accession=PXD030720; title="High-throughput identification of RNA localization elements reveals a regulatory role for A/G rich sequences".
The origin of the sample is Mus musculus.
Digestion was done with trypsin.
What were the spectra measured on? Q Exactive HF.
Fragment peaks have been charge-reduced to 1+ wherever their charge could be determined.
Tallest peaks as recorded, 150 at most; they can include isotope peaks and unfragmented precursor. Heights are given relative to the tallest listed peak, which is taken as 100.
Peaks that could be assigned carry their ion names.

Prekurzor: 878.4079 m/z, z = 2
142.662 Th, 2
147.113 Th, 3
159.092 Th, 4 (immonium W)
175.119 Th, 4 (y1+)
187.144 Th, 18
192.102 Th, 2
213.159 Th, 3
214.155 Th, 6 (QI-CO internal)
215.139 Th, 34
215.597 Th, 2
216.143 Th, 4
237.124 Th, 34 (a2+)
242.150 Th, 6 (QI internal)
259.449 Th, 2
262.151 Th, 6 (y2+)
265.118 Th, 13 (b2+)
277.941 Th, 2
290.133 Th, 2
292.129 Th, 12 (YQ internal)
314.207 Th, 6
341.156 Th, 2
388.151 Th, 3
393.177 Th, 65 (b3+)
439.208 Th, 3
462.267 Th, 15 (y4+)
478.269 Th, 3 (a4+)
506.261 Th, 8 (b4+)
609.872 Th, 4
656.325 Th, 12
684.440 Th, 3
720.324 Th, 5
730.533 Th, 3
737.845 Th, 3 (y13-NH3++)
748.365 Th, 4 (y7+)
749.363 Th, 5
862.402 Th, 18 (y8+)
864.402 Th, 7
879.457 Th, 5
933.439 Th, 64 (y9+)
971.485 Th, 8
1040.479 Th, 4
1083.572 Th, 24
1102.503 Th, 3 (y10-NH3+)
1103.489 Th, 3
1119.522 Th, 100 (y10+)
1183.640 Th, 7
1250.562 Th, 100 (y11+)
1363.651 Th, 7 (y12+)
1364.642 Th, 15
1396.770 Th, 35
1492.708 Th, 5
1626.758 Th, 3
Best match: TYQIMWANNGDSISR
Conf.: 99%
Error: -1.9 ppm | Share of listed intensity explained: 67% | Bond coverage: 10 of 14 | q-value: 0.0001 | Source protein: Phosphatidylinositide phosphatase SAC2 (Inpp5f, Q8CDA1) | Residues: 500-514 | Neutral mass: 1754.801 Da | Residues the ladder does not order: T1-Y2, N9-D11, S12-I13